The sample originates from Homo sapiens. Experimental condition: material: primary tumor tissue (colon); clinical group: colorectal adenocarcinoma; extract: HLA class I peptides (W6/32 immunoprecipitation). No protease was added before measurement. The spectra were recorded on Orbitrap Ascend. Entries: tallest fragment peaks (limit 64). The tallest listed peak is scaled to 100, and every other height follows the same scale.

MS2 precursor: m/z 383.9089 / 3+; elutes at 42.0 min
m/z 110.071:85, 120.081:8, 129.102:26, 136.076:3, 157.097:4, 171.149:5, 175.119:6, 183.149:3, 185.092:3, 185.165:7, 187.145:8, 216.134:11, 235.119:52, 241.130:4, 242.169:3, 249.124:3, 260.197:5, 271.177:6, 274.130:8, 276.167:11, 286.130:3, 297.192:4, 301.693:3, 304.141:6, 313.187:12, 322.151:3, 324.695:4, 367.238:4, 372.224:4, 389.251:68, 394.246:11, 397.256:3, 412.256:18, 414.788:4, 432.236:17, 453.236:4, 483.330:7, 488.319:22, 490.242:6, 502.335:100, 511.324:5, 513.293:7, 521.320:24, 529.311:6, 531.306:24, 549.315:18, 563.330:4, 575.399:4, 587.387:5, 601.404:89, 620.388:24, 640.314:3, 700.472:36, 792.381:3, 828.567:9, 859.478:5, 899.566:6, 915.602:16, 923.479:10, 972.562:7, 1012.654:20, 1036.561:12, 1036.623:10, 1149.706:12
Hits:
  HPSKVVITRL	99%
PTMs: none
Theoretical neutral mass: 1148.7030 Da
Mass error: +1.6 ppm
Intensity explained: 71%
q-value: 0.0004
Peak annotations: [(110.071, "imm H"), (157.097, "int PS-CO"), (185.092, "int PS"), (216.134, "int SK"), (235.119, "b2"), (271.177, "y2-NH3"), (304.141, "b3-H2O"), (313.187, "int PSK"), (322.151, "b3"), (324.695, "b6^2+"), (372.224, "y3-NH3"), (389.251, "y3"), (412.256, "int PSKV"), (414.788, "y7^2+"), (432.236, "b4-H2O"), (502.335, "y4"), (511.324, "int PSKVV"), (521.320, "a5"), (531.306, "b5-H2O"), (549.315, "b5"), (601.404, "y5"), (700.472, "y6"), (828.567, "y7"), (915.602, "y8"), (1012.654, "y9"), (1149.706, "p")]